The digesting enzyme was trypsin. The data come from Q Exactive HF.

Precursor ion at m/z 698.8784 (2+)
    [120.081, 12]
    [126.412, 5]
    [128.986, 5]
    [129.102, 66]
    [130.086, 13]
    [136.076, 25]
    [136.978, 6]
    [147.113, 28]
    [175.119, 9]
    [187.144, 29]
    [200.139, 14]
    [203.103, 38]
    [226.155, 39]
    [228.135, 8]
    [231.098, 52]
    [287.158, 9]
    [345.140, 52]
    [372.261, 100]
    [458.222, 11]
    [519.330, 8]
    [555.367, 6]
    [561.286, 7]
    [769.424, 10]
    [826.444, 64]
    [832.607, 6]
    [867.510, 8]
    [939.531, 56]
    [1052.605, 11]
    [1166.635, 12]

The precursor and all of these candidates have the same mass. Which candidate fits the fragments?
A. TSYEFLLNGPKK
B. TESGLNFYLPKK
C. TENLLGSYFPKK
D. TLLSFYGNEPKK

Chosen: C (TENLLGSYFPKK).

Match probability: 0.99
Peaks accounted for: 120.081 is imm F; 129.102 is y1-H2O; 130.086 is y1-NH3; 136.076 is imm Y; 147.113 is y1; 200.139 is NL-CO internal; 203.103 is a2; 226.155 is PK internal; 228.135 is NL internal; 231.098 is b2; 345.140 is b3; 372.261 is y3; 458.222 is b4; 519.330 is y4; 769.424 is y6; 826.444 is y7; 939.531 is y8; 1052.605 is y9